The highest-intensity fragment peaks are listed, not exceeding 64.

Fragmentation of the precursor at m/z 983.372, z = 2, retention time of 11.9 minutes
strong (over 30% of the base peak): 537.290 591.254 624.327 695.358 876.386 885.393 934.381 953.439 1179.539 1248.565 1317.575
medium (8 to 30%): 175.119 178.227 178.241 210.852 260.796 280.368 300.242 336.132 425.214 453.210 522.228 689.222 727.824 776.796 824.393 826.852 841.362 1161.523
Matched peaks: {"175.119": "y1 +R", "537.290": "y4 +PHQ", "624.327": "y5 +S", "695.358": "y6 +A", "824.393": "y7 +E", "953.439": "y8 +E", "1179.539": "y10 +PE", "453.210": "b4", "1161.523": "y10-H2O", "1248.565": "y11-H3PO4", "522.228": "b5-H3PO4", "689.222": "b6-H3PO4", "425.214": "a4", "934.381": "parent-H3PO4++"}
Putative peptide: VSEHS[Phospho]S[Phospho]PEEEASPHQR
Confidence: 95%
From protein: Protein phosphatase 1 regulatory subunit 1B (Ppp1r1b, Q60829); Location: 41-56

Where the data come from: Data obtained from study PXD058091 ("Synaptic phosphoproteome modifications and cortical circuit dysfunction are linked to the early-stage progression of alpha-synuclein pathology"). This one is from Mus musculus. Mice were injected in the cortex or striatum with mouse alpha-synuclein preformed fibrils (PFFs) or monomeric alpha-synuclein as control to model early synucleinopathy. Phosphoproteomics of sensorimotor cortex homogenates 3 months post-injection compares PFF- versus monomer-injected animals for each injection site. Sample conditions: strain: C57; material: sensorimotor cortex homogenate; treatment: alpha-synuclein preformed fibrils; time: 3 months post-injection; extract: phosphopeptide enrichment (PolyMAC). Protease used: trypsin. Which instrument and fragmentation? Orbitrap Fusion Lumos and HCD.